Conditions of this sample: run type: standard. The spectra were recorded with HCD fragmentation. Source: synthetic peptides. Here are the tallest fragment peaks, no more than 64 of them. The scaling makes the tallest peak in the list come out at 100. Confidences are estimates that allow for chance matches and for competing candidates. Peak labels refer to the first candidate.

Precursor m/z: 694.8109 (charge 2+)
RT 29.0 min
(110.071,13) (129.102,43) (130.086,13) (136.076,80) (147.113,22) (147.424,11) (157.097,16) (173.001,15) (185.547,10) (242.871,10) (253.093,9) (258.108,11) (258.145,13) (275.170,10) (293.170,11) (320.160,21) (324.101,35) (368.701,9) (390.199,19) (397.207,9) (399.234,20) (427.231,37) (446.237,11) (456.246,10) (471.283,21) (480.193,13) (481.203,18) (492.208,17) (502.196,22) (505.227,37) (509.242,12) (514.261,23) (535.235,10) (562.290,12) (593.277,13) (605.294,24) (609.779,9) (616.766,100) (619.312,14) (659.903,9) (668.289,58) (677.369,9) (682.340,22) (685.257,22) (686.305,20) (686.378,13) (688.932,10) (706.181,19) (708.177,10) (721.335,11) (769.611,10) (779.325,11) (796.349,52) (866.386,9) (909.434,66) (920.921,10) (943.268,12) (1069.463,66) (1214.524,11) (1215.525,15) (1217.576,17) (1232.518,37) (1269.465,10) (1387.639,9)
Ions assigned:
147.113: y1 +K
275.170: y2 +Q
390.199: y3 +D
505.227: y4 +D
668.289: y5 +Y
796.349: y6 +Q
909.434: y7 +L
1069.463: y8 +C[Carbamidomethyl]
535.235: y8^2
1232.518: y9 +Y
616.766: y9^2
157.097: b2 +GV
320.160: b3 +Y
480.193: b4 +C[Carbamidomethyl]
593.277: b5 +L
721.335: b6 +Q
130.086: y1-NH3
258.145: y2-NH3
779.325: y6-NH3
1214.524: y9-H2O
866.386: b7-H2O
129.102: a2
686.305: p-NH3^2
324.101: internal-YC[Carbamidomethyl]
136.076: immonium Y
1215.525: y9-H2O+i
Best hit: GVYC[Carbamidomethyl]LQYDDQK [99%]
Modified residues: carbamidomethylation on C4
Calculated monoisotopic mass: 1387.6078 Da
Precursor error: -0.4 ppm
Matched intensity: 60%
Precursor neutral mass: 1387.607 Da
Order taken from the database: G1-V2